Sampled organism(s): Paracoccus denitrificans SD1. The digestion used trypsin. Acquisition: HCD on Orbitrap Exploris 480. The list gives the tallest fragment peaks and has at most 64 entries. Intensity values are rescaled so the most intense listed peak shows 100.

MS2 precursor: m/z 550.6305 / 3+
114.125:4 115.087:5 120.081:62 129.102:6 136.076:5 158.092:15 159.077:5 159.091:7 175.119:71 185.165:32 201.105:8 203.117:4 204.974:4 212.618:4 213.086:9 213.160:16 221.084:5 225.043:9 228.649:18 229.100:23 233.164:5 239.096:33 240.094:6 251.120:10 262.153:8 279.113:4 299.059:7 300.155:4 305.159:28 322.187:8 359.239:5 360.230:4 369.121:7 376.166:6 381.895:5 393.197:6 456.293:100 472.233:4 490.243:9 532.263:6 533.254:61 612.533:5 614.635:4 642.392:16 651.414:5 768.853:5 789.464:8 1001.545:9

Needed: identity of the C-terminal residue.
Arginine, symbol R.

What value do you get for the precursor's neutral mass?
1648.870 Da, which is the difference m/z − 1.00728 multiplied by 3.

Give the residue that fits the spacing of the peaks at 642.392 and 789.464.
A difference of 147.072 is observed; it matches phenylalanine (F), residue mass 147.068.

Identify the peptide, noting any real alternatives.
1. VIFMGTPDFSVPALR, firm

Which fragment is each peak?
y1 at 175.119; y3 at 359.239; y4 at 456.293; y4 2+ at 228.649; y6 at 642.392; y7 at 789.464; y9 at 1001.545; b2 at 213.160; b3 at 360.230; y1-NH3 at 158.092; a2 at 185.165; GT internal at 159.077; PD internal at 213.086; immonium F at 120.081

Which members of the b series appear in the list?
b2 and b3.

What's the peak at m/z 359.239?
Peak m/z 359.239 -> y3: the last 3 residues (ALR), charge 1+.